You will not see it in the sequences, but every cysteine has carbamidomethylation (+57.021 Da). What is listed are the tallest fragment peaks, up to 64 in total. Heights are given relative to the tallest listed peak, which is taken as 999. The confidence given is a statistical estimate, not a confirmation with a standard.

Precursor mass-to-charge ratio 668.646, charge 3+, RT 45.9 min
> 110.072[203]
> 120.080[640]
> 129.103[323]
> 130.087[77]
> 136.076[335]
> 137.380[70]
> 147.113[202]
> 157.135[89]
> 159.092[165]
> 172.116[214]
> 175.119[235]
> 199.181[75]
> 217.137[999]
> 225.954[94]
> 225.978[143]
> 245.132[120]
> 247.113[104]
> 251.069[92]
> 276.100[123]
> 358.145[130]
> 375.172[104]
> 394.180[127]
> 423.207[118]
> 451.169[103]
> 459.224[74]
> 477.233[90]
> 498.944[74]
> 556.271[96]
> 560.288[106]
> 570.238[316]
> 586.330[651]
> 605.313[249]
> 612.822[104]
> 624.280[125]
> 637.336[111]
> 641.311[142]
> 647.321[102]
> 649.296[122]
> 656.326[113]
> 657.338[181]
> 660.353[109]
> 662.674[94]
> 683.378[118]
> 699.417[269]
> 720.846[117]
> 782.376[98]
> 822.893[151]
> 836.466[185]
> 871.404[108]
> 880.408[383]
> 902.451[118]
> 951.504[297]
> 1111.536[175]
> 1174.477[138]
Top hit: MIDGFESLCDHLPAATAR (firm)
Formula: C85H134N24O28S2; Bond coverage: 10 of 17; Measured neutral mass: 2002.916 Da; Order taken from the database: M1-I2, G4-F5, S7-L8, P13-A17
Peaks accounted for: 217.14 is a2; 586.33 is y6; 120.08 is imm. F; 880.41 is y16^2; 951.50 is y9; 699.42 is y7; 175.12 is y1; 110.07 is imm. H; 836.47 is y8; 1111.54 is y10; 822.89 is y15^2; 245.13 is b2; 720.85 is y13^2; 656.33 is y12^2; 871.40 is y16-H2O^2; 647.32 is y12-H2O^2; 556.27 is y10^2; 477.23 is internal FESL

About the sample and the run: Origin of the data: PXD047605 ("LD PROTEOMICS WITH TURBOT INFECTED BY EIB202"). The sample analysed here came from Scophthalmus maximus. The sample: material: liver lipid droplets; time: 48 hours post-injection; treatment: PBS injection (control). Proteolytic enzyme: trypsin. The measurements used Q Exactive HF as the mass spectrometer and HCD for fragmentation.